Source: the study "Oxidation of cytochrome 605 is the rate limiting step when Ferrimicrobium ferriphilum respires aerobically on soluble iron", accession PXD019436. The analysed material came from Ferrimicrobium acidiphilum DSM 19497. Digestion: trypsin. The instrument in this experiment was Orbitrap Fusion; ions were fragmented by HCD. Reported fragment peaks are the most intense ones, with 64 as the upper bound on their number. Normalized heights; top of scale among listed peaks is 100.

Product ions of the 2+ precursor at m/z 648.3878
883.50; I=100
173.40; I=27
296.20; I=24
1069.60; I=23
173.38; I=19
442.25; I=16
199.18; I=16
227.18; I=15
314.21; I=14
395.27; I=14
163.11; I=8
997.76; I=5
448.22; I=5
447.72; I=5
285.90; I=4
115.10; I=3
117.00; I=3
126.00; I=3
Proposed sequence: ILSVPVGDGLLGR [strong, 85%]
Modifications: none | Chemical formula: C58H102N16O17 | Precursor mass error: +0.1 ppm | Matched intensity: 73% | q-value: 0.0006 | Organism: Ferrimicrobium acidiphilum | Observed mass: 1294.761 Da | Cleavage: one end was not made by the enzyme | Stretches of unproven order: P5-R13
Assignments: 883.50 is y9+; 442.25 is y9++; 1069.60 is y11+ +SV; 227.18 is b2+ +IL; 314.21 is b3+ +S; 296.20 is b3-H2O+; 395.27 is b4-H2O+; 199.18 is a2+